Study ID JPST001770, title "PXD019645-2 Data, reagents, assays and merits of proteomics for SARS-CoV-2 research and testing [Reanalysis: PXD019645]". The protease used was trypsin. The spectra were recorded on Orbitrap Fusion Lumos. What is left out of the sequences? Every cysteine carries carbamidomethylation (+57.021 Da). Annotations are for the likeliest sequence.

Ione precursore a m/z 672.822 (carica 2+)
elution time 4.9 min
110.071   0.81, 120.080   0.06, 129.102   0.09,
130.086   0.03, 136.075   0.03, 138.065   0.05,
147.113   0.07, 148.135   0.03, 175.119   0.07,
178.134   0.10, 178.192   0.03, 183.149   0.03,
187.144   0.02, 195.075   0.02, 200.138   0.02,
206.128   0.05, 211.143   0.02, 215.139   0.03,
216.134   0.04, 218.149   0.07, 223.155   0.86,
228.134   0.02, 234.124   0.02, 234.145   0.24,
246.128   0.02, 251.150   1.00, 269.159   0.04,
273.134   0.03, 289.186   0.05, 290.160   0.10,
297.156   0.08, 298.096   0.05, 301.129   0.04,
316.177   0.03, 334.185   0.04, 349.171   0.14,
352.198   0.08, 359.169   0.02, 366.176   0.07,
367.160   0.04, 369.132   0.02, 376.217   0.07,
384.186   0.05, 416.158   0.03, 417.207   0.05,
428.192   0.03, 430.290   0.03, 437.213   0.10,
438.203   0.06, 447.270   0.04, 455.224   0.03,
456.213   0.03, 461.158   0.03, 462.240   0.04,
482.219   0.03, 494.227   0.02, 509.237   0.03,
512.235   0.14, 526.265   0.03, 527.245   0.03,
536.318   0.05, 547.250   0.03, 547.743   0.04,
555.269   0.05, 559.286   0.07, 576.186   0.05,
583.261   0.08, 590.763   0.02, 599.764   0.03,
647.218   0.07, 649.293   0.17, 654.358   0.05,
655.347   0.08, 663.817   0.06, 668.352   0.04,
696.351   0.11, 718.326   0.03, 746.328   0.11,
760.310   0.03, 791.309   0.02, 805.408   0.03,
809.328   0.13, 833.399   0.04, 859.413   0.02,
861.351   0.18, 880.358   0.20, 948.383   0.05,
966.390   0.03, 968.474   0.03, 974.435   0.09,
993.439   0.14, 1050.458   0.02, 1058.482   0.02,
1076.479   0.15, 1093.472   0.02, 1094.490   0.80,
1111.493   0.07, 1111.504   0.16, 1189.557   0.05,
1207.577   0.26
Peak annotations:
ion	m/z
y1 +K	147.113
y2 +S	234.145
y3 +D	349.171
y4 +Y	512.235
y5 +H	649.293
y6 +C	809.328
y7 +A	880.358
y8 +L	993.439
y9 +T	1094.490
y9++	547.743
y10 +L	1207.577
b2 +HL	251.150
b3 +T	352.198
b5 +LA	536.318
b6 +C	696.351
b7 +H	833.399
b7++	417.207
b9 +YD	1111.504
b10++ +S	599.764
y1-H2O	129.102
y1-NH3	130.086
y2-H2O	216.134
y4-H2O	494.227
y6-H2O	791.309
y9-H2O	1076.479
y10-H2O	1189.557
b3-H2O	334.185
b4-H2O	447.270
b9-H2O	1093.472
b9-H2O++	547.250
b10-H2O++	590.763
a2	223.155
a6	668.352
a7	805.408
parent-H2O++	663.817
LT-CO internal	187.144
LT internal	215.139
HY-CO internal	273.134
CH internal	298.096
HY internal	301.129
ACH internal	369.132
HYD internal	416.158
CHY internal	461.158
LACH internal	482.219
CHYD internal	576.186
Imm-H	110.071
Imm-Y	136.075
Suggested sequence: HLTLACHYDSK 99%
Chemical formula: C58H89N17O18S
Theoretical neutral mass: 1343.6292 Da
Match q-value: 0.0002
Observed mass: 1343.629 Da